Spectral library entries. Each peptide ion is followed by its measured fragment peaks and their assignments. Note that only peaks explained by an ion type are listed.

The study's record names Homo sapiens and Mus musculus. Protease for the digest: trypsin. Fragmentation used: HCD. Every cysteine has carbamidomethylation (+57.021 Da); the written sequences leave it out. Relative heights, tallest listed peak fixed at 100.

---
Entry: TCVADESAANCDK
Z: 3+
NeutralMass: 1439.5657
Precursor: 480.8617
mzs: [129.103,130.086,143.081,147.113,262.085,275.080,361.154,422.171,432.199,536.213,547.215,607.255,678.286,765.328]
intensities: [41,24,24,24,42,18,42,27,21,63,36,100,46,28]
annotation: ["y1-H2O","y1-NH3","internal AA","y1","b2","internal NC","b3","y3","b4","y4","b5","y5","y6","y7"]
Assignment confidence: confident

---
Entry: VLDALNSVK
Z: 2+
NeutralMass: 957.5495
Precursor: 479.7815
mzs: [129.102,130.087,147.113,185.165,213.159,272.161,300.156,328.186,333.214,414.200,447.257,560.341,631.378,746.404,859.489]
intensities: [12,7,16,80,21,15,4,5,6,4,10,9,17,100,33]
annotation: ["y1-H2O","y1-NH3","y1","a2","b2","y5-NH3 2+","internal LDA","b3","y3","internal DALN","y4","y5","y6","y7","y8"]
Assignment confidence: confident